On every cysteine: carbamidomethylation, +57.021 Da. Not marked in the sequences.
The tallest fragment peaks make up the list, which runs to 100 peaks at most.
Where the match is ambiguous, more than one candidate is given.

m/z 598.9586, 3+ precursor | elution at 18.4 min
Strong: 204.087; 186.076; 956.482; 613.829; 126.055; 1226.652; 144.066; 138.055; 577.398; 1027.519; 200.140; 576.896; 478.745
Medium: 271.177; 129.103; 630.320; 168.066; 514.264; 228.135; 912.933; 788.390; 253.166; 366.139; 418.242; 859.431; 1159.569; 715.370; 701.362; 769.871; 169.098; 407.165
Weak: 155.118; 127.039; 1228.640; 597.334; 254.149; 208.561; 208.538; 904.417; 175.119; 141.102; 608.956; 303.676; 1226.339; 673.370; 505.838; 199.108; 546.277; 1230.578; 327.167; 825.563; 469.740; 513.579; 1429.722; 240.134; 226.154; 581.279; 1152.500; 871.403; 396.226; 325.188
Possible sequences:
* AKAPASAPDATAR, carrying O-linked sugar of composition HexNAc2Hex1 (+568.212 Da) at an undetermined site (90%)
Neutral mass: 1793.854 Da
Peak annotations:
138.055: HexNAc fragment oxonium
141.102: internal AP-CO
144.066: HexNAc fragment oxonium
168.066: HexNAc-2H2O oxonium
169.098: internal AP
175.119: y1
186.076: HexNAc-H2O oxonium
200.140: b2
204.087: HexNAc oxonium
240.134: internal APA
253.166: b3-H2O
254.149: b3-NH3
271.177: b3
327.167: internal APAS
366.139: HexHexNAc oxonium
418.242: y4
469.740: y10-H2O++
478.745: y10++
514.264: y11++
597.334: b7
613.829: Y0++
630.320: y6
701.362: y7
715.370: Y1++
788.390: y8
859.431: y9
956.482: y10
1027.519: y11
1226.652: Y0
1429.722: Y1

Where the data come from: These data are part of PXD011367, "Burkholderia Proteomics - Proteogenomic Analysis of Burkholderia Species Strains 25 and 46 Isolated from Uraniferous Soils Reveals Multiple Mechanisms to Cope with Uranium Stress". Organism: Burkholderia sp. H5.7(2011). Experimental condition: strain: SRS-46; genome: SAMN08567954; material: cells; treatment: uranyl nitrate; dose: 1000 µM uranium; time: 1 day; medium: 4 M medium with 0.04% yeast extract. The protein sample was treated with trypsin for digestion. Mass spectrometer used: Q Exactive.